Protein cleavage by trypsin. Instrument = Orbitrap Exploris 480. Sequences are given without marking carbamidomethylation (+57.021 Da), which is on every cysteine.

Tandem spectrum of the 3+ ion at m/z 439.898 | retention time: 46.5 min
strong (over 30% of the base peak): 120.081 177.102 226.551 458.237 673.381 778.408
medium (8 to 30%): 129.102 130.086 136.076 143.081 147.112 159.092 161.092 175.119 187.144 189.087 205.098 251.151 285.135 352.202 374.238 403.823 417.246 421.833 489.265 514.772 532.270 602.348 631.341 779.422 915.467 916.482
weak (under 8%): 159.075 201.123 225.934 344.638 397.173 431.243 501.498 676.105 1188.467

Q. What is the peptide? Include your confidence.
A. TSTLHFVDIER (0.99)

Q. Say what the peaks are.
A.
120.081  Imm-F
161.092  a(2)
175.119  y(1)
189.087  b(2)
417.246  y(3)
458.237  y(7) 2+
532.270  y(4)
631.341  y(5)
778.408  y(6)
915.467  y(7)

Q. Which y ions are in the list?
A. y1, y3, y4, y5, y6 and y7.

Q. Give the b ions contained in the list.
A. b2.

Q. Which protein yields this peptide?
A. Regucalcin (DAEQUDRAFT_749118, A0A165T0J1, Daedalea quercina), residues 31 to 41 (shared; other genes: 1).

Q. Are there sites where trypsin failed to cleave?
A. No, none.